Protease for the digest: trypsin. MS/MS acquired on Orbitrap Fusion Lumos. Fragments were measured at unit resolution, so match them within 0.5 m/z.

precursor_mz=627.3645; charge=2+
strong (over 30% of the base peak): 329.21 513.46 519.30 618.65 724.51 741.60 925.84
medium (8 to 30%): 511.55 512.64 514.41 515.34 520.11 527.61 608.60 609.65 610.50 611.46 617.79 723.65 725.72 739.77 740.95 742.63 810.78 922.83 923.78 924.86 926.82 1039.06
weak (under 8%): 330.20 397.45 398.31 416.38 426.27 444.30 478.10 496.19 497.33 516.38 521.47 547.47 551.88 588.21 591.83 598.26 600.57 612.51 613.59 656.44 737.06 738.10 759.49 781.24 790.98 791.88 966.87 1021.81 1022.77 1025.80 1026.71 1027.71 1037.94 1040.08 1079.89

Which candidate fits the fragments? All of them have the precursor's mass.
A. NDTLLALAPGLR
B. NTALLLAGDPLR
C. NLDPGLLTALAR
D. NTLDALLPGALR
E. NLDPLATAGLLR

The answer is D.

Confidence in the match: 0.99
Annotated peaks: 329.21 -> b3; 426.27 -> b4-H2O; 444.30 -> b4; 497.33 -> b5-H2O; 513.46 -> y5; 514.41 -> y5 iso1; 611.46 -> b6-NH3; 612.51 -> b6-NH3 iso1; 618.65 -> parent-H2O 2+; 723.65 -> b7-H2O; 724.51 -> b7-NH3; 739.77 -> y7; 740.95 -> y7 iso1; 741.60 -> b7; 742.63 -> b7 iso1; 810.78 -> y8; 925.84 -> y9; 926.82 -> y9 iso1; 966.87 -> b10; 1021.81 -> y10-NH3; 1022.77 -> y10-NH3 iso1; 1079.89 -> b11